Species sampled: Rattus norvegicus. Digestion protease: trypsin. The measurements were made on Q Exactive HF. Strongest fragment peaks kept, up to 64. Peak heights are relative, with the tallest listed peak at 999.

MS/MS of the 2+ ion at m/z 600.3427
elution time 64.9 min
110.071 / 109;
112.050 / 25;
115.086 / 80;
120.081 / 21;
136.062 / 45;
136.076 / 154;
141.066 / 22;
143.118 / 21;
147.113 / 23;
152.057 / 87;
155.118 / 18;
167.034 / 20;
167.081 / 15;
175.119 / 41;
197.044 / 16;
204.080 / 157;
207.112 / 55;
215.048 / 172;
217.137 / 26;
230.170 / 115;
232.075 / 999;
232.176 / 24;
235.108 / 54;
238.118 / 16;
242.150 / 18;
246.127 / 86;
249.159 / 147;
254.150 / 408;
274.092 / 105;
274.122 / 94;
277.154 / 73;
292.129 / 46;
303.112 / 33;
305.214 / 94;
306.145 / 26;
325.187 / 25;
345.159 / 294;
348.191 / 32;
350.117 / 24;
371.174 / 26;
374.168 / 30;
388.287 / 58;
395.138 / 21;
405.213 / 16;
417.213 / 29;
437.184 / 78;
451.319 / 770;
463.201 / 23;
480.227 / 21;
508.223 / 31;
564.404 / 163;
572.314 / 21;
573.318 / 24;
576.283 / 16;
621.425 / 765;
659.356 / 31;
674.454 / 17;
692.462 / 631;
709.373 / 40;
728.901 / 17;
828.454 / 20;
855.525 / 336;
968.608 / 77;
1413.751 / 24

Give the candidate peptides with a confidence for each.
AC[Carbamidomethyl]LYAGIK[TMTpro]
Confidence: 99%
Competing matches: -

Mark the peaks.
232.075 -> b2, 451.319 -> y1, 621.425 -> y3, 692.462 -> y4, 855.525 -> y5, 345.159 -> b3, 564.404 -> y2, 204.080 -> a2, 136.076 -> immonium Y, 249.159 -> internal LY-CO, 274.122 -> internal C[Carbamidomethyl]L, 305.214 -> intact tag, 246.127 -> internal C[Carbamidomethyl]L-CO, 437.184 -> internal C[Carbamidomethyl]LY, 968.608 -> y6, 277.154 -> internal LY, 207.112 -> internal YA-CO, 235.108 -> internal YA, 292.129 -> internal YAG, 348.191 -> internal LYA, 508.223 -> b4, 480.227 -> a4, 242.150 -> internal AGI, 674.454 -> y4-H2O, 405.213 -> internal LYAG

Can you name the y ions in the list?
y1, y2, y3, y4, y5 and y6.

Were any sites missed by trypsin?
The peptide contains none.